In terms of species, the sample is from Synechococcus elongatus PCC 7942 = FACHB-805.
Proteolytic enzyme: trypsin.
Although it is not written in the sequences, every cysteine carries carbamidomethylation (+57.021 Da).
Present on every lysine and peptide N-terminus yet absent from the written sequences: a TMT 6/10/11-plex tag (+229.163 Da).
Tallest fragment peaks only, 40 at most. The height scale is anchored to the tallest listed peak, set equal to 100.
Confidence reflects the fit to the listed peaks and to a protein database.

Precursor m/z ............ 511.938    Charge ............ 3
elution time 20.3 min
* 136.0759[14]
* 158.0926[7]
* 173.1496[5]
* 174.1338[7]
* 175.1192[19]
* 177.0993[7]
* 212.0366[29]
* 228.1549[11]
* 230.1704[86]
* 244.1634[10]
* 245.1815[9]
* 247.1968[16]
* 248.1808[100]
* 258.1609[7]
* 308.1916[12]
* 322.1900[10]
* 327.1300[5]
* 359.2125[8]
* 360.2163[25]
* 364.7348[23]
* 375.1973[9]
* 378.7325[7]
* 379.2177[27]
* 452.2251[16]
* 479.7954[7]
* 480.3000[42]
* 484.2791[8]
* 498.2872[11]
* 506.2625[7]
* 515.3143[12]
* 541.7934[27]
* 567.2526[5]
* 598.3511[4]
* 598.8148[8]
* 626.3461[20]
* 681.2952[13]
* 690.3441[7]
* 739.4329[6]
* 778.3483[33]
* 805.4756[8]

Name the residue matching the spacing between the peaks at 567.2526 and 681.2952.
Gap 114.0426: asparagine (N), residue mass 114.0429.

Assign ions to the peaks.
175.12 y1+ +R | 452.23 y3+ +NY | 567.25 y4+ +D | 681.30 y5+ +N | 778.35 y6+ +P | 515.31 b2+ +RE | 258.16 b2++ | 322.19 b3++ +Q | 378.73 b4++ +L | 484.28 b6++ +PN | 541.79 b7++ +D | 598.81 b8++ +N | 158.09 y1-NH3+ | 498.29 b2-NH3+ | 626.35 b3-NH3+ | 739.43 b4-NH3+ | 506.26 prec-NH3+++ | 327.13 int(PND) | 136.08 Y immonium | 230.17 cleaved tag

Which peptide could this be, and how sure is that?
REQLPNDNYR [confident]

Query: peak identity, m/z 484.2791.
The peak at m/z 484.2791 is assigned to b6++, which represents the first 6 residues (REQLPN), charge 2+.

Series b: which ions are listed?
b2, b3, b4, b6, b7 and b8.

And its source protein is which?
Transcription termination/antitermination protein NusA (nusA, Q31LL7), residues 187 to 196 (other genes whose proteins hold it: 1).